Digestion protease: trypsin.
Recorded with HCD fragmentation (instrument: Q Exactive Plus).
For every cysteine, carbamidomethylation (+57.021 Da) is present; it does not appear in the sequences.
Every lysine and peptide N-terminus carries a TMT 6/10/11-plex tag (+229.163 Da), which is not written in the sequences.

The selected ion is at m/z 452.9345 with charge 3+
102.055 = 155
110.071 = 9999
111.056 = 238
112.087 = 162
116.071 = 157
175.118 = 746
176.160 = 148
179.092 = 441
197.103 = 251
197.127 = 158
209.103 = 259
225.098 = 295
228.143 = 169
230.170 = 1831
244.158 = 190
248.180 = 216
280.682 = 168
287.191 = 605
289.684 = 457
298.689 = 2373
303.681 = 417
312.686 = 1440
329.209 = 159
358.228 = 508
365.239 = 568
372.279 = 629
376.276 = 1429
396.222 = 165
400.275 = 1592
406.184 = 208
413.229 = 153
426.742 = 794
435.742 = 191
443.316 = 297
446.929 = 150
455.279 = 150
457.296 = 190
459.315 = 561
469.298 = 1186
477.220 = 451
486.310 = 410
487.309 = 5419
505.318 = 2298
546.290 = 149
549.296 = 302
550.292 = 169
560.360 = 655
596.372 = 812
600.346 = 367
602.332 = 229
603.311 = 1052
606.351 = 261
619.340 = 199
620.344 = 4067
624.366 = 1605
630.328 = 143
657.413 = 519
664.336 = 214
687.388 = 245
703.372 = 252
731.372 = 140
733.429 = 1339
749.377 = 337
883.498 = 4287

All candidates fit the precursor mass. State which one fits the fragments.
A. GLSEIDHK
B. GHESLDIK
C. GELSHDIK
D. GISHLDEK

D
Series b and y, matched ions: 5 for A, 2 for B, 2 for C and 11 for D.

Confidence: near certain
Assigned peaks:
ion	m/z
immonium E	102.055
immonium H	110.071
int. SH-CO	197.103
int. SH	225.098
tag ion	230.170
y2-H2O++	244.158
b1+	287.191
b4-H2O++	303.681
b4++	312.686
a2+	372.279
y1+	376.276
b2+	400.275
b6++	426.742
y5++	435.742
precursor-H2O+++	446.929
a3+	459.315
b3-H2O+	469.298
b3+	487.309
y2+	505.318
a4+	596.372
y3-H2O+	602.332
b4-H2O+	606.351
y3+	620.344
b4+	624.366
y4+	733.429